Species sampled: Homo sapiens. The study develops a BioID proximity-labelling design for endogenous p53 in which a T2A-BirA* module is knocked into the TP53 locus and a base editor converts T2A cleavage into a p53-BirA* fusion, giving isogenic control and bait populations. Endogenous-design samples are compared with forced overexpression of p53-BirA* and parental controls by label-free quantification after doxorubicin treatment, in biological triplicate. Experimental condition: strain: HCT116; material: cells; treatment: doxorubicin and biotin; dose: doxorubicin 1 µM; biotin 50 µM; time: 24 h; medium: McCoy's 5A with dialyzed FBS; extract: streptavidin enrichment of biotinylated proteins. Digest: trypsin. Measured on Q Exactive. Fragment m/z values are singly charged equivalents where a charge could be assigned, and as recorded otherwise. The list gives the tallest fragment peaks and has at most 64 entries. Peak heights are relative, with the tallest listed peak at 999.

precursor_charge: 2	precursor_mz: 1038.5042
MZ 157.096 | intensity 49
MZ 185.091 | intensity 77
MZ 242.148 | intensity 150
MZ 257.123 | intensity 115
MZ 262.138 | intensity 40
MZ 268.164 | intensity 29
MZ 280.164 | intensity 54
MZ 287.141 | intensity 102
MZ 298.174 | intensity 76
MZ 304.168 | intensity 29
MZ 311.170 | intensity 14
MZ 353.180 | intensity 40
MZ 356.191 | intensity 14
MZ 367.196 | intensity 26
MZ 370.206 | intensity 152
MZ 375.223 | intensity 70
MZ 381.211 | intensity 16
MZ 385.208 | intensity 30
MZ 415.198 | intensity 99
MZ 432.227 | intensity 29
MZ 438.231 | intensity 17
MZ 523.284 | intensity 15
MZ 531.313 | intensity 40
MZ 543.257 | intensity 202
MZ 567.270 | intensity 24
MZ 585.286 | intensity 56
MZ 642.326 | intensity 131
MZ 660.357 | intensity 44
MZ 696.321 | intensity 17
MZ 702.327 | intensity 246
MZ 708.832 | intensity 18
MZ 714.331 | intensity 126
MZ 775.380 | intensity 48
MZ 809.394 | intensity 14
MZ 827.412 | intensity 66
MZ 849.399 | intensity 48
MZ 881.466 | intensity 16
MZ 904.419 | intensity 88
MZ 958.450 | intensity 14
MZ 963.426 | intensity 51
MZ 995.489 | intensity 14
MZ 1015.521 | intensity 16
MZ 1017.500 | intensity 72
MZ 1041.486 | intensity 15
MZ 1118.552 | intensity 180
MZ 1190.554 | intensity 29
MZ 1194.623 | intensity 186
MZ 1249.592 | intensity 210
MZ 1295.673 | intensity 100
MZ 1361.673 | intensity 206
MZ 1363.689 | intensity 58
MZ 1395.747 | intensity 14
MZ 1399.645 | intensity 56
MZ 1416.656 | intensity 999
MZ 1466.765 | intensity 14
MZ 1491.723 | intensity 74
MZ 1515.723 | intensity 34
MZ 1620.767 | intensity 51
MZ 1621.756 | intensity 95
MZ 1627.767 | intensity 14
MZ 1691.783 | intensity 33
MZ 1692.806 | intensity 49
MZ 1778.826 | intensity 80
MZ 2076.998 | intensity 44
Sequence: SPLSAEELMTIEDEGVLDK (99%)
Modified residues: none | Chemical formula: C88H146N20O35S | Calculated mass: 2074.9980 Da | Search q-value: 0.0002 | Source protein: Smoothelin (SMTN, P53814) | Species: Homo sapiens | Stretches of unproven order: S1-P2, G15-V16, D18-K19
Fragment ions:
  1416.656 b13
  1249.592 y11
  1118.552 y10
  714.331 b7
  904.419 y8
  1778.826 y16
  185.091 b2
  298.174 b3
  1491.723 y13
  1017.500 y9
  375.223 y3
  827.412 b8
  585.286 b6
  280.164 b3-H2O
  1620.767 y14
  157.096 a2
  775.380 y7
  660.357 y6
  262.138 y2
  531.313 y5
  1691.783 y15
  385.208 b4
  367.196 b4-H2O
  567.270 b6-H2O
  696.321 b7-H2O
  438.231 b5-H2O
  1041.486 b10-H2O
  809.394 b8-H2O
  958.450 b9